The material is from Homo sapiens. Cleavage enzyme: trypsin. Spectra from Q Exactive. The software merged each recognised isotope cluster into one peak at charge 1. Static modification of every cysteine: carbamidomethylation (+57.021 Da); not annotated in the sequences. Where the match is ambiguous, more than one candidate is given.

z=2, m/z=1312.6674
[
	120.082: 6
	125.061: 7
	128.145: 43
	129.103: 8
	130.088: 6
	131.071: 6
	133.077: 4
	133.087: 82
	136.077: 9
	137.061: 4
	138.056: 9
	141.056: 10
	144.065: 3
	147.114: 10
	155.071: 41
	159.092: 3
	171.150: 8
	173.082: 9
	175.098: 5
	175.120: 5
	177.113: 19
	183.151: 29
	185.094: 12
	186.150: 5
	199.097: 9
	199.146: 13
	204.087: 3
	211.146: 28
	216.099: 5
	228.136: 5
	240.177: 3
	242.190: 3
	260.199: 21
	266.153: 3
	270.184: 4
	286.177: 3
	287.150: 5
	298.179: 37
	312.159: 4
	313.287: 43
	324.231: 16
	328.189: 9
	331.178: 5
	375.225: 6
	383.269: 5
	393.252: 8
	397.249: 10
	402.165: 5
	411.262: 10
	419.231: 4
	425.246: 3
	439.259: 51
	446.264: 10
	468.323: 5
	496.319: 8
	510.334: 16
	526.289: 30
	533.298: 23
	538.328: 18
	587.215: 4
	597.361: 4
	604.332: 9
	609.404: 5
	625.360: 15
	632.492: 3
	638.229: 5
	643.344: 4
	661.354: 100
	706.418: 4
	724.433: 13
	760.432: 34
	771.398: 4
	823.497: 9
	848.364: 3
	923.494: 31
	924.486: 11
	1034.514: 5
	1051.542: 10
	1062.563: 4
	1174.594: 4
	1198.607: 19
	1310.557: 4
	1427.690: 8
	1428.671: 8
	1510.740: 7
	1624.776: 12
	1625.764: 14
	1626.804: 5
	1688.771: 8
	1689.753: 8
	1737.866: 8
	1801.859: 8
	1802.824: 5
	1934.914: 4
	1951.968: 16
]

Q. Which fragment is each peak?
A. 147.114 -> y1 +K, 260.199 -> y2 +L, 375.225 -> y3 +D, 446.264 -> y4 +A, 533.298 -> y5 +S, 604.332 -> y6 +A, 661.354 -> y7 +G, 760.432 -> y8 +V, 923.494 -> y9 +Y, 1051.542 -> y10 +Q, 1198.607 -> y11 +F, 1427.690 -> y13 +DN, 1688.771 -> y15 +NM[Oxidation], 1801.859 -> y16 +I, 199.146 -> b2 +VV, 286.177 -> b3 +S, 496.319 -> b5 +PI, 609.404 -> b6 +I, 724.433 -> b7 +D, 823.497 -> b8 +V, 129.103 -> y1-H2O, 130.088 -> y1-NH3, 242.190 -> y2-H2O, 643.344 -> y7-H2O, 1034.514 -> y10-NH3, 1624.776 -> y15-CH4SO, 1737.866 -> y16-CH4SO, 706.418 -> b7-H2O, 171.150 -> a2, 468.323 -> a5, 216.099 -> int GAS, 228.136 -> int VGA, 298.179 -> int SPI, 324.231 -> int PII, 328.189 -> int IDV, 397.249 -> int VSPI, 411.262 -> int SPII, 439.259 -> int PIID, 538.328 -> int PIIDV, 120.082 -> imm(F), 136.077 -> imm(Y)

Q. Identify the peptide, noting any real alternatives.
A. VVSPIIDVINM[Oxidation]DNFQYVGASADLK
Match confidence: 0.99
Other candidates: none in contention

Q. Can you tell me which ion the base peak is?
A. Assignment for m/z 661.354: y7, i.e. the last 7 residues (GASADLK), charge 1+.